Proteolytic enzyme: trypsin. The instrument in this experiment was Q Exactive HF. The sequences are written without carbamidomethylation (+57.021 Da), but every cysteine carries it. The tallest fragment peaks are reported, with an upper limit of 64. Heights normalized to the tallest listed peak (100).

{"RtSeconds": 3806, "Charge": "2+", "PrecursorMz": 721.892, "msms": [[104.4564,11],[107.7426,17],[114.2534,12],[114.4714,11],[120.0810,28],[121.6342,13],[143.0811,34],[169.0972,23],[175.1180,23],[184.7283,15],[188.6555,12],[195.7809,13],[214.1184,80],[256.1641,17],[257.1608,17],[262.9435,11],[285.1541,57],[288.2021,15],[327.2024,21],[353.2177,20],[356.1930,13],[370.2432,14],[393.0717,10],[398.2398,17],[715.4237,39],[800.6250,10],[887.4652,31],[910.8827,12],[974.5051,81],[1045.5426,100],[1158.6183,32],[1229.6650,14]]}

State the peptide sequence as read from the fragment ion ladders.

At charge 2+, a precursor m/z of 721.892 gives a neutral mass of 1441.769 Da.

y series, read from the C-terminus, starting from water plus a proton (19.018):
y1 175.1180: +156.1002 = R
y2 288.2021: +113.0841 = L/I
y 715.4237: +427.2216 = residues not identified by this step
y 887.4652: +172.0415 = perhaps D + G (order unknown)
y 974.5051: +87.0399 = S
y 1045.5426: +71.0375 = A
y 1158.6183: +113.0757 = L/I
y 1229.6650: +71.0467 = A
What is left from the last y ion to MH+: 213.11 = perhaps G + R, or N + V (order unknown)

Start at 1.007 (a proton) and follow the b series from the N-terminus:
b2 143.0811: +142.0738 = perhaps A + A
b3 214.1184: +71.0373 = A
b4 285.1541: +71.0357 = A
b5 398.2398: +113.0857 = L/I

Result: {142.0738}AALAS{172.0415}{427.2216}LR, incomplete where a mass is shown. L stands for leucine or isoleucine, which have the same mass.

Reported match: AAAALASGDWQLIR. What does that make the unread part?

142.0738 = AA (calculated 142.074)
172.0415 = GD (calculated 172.048)
427.2216 = WQL (calculated 427.222)
Total: 1441.768 Da calculated, 1441.769 Da from the precursor.

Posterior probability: 0.99
Explained peaks:
* 175.1180 = y1
* 288.2021 = y2
* 715.4237 = y5
* 887.4652 = y7
* 974.5051 = y8
* 1045.5426 = y9
* 1158.6183 = y10
* 1229.6650 = y11
* 143.0811 = b2
* 214.1184 = b3
* 285.1541 = b4
* 398.2398 = b5
* 257.1608 = a4
* 370.2432 = a5
* 256.1641 = AAL internal
* 327.2024 = AAAL internal